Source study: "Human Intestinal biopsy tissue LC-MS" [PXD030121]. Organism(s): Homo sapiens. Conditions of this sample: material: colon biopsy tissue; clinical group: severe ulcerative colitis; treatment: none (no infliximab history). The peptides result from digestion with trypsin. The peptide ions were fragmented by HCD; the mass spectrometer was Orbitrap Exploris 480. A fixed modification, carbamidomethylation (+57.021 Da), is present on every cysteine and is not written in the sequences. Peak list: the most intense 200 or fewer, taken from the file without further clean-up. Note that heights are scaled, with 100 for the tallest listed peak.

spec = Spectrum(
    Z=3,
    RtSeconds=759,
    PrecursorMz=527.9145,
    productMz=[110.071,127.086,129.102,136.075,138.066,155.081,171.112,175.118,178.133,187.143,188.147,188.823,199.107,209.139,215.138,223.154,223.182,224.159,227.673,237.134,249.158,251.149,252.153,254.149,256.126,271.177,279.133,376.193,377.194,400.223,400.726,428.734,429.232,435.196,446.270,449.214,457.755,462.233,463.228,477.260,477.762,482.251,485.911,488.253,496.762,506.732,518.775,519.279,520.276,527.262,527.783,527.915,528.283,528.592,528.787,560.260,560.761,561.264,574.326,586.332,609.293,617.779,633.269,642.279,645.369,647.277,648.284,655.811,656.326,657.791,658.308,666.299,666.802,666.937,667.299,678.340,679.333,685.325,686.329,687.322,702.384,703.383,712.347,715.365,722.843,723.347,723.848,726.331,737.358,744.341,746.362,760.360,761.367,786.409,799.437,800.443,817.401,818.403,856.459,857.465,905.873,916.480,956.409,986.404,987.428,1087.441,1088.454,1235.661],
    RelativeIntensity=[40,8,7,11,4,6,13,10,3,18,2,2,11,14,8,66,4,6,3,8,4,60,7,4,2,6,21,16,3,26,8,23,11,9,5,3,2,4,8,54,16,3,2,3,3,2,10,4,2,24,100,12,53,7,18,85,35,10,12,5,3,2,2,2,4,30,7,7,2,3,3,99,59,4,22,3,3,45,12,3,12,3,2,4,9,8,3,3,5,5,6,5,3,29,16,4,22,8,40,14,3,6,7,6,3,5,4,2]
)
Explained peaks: 666.299: y12^2+; 560.260: y10^2+; 223.154: a2; 251.149: b2; 666.802: y12^2+ 13C; 685.325: y7; 110.071: Imm-H; 560.761: y10^2+ 13C; 647.277: PDYRD internal; 667.299: y12^2+ 13C2; 376.193: y4; 686.329: y7 13C; 527.915: prec^3+; 136.075: Imm-Y; 175.118: y1; 561.264: y10^2+ 13C2; 435.196: DYR internal; 722.843: y13^2+; 463.228: b4; 723.347: y13^2+ 13C; 648.284: PDYRD internal 13C; 252.153: b2 13C; 224.159: a2 13C; 657.791: y12-NH3^2+; 377.194: y4 13C; 723.848: y13^2+ 13C2; 449.214: b7^2+; 617.779: y11^2+
Hits: {"HLPDYRDPPDGSGR": "very strong, 99%"}
PTMs: none; Elemental formula: C67H100N22O23; Backbone bonds with an ion: 7 of 13; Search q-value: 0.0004; Protein's organism: Homo sapiens; Observed mass: 1580.722 Da; Order not fixed by the main ion series: Y5-D7, P8-D10, G11-G13
Another precursor seems to contribute: TPGPGAQSALR [z=2] - 199.107: b2; 256.126: b3; 446.270: y4; 574.326: y5; 645.369: y6; 702.384: y7; 799.437: y8; 856.459: y9